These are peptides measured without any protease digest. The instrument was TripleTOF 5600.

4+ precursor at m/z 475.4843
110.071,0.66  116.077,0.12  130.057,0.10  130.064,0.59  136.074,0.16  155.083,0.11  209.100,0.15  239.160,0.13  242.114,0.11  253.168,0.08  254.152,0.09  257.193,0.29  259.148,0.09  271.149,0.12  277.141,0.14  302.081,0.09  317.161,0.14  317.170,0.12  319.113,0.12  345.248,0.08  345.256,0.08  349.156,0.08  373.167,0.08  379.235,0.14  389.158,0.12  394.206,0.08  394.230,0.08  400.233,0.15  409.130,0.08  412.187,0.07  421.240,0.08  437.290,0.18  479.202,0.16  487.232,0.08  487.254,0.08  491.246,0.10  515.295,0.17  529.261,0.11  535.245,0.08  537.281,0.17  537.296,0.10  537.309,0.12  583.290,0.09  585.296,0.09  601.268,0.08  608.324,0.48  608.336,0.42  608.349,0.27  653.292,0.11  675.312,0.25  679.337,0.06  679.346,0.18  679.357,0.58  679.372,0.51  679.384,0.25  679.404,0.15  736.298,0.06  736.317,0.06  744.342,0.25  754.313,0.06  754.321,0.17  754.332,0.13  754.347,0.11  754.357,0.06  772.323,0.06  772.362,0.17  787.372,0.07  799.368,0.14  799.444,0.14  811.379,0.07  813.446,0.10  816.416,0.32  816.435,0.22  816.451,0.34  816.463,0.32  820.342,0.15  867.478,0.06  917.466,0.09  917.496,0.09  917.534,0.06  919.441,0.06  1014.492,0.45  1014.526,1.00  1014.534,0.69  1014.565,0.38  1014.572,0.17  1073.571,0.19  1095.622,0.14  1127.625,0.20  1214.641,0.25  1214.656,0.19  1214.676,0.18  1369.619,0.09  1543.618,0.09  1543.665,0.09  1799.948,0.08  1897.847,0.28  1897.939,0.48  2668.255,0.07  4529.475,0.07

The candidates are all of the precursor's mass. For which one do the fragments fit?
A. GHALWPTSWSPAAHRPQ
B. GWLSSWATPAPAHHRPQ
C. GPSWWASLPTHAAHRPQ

Answer C: GPSWWASLPTHAAHRPQ.

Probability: 0.90
Peak labels:
m/z 110.071: imm(H)
m/z 155.083: b2
m/z 242.114: b3
m/z 400.233: y3
m/z 537.296: y4
m/z 608.324: y5
m/z 679.357: y6
m/z 754.332: b7-H2O
m/z 816.416: y7
m/z 917.466: y8
m/z 1014.526: y9
m/z 1127.625: y10
m/z 1214.641: y11